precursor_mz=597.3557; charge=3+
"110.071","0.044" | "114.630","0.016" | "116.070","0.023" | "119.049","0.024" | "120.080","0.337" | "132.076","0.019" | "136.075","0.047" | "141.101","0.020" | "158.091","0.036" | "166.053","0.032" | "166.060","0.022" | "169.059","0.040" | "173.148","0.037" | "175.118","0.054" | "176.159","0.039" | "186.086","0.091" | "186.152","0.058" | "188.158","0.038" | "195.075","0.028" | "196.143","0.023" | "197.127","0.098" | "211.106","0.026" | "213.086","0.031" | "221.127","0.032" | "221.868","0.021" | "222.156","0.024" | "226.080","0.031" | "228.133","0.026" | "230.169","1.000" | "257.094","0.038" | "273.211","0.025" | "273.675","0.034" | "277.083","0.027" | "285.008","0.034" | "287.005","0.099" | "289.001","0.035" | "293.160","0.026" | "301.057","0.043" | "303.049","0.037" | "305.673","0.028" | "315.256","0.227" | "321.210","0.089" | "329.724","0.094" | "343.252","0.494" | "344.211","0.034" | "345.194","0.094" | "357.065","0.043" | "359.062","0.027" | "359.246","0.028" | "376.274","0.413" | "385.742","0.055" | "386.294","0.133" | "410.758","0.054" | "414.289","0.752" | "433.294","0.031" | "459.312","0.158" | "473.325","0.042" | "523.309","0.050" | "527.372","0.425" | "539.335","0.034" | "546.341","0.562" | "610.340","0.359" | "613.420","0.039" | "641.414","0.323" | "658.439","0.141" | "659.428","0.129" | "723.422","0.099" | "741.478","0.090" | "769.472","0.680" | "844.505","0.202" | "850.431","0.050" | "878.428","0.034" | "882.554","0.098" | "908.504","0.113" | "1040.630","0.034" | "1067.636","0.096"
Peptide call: (tmt)-LALNQIGQISM(ox)K(tmt)
Probability correct: 99%
Other contenders: none found
Mods: a TMT 6/10/11-plex tag on the N-terminus, oxidation on M11 and a TMT 6/10/11-plex tag on K12
Molecular formula: C73[13C]8H142N18[15N]2O22S
Error: -4.7 ppm
Share of listed intensity explained: 74%
Cleavages seen: 10 of 11
Observed mass: 1789.045 Da
Marked peaks: GQ-CO internal 158.09, GQ internal 186.09, LN internal 228.13, cleaved tag 230.17, y3-CH4SO++ 273.68, y3++ 305.67, a1+ 315.26, b1+ 343.25, y1-NH3+ 359.25, y1+ 376.27, a2+ 386.29, b2+ 414.29, y2-CH4SO+ 459.31, y2+ 523.31, b3+ 527.37, y3-CH4SO+ 546.34, y3+ 610.34, a4+ 613.42, b4+ 641.41, y4-CH4SO+ 659.43, y4+ 723.42, a5+ 741.48, b5+ 769.47, y6-CH4SO+ 844.51, b6+ 882.55, y6+ 908.50, b8+ 1067.64

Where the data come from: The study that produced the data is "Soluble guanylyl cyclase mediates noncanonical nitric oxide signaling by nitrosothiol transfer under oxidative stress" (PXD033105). Species listed for the study: Mus musculus and Rattus norvegicus. Enzymatic digestion was performed using trypsin. Spectrometer: Q Exactive HF.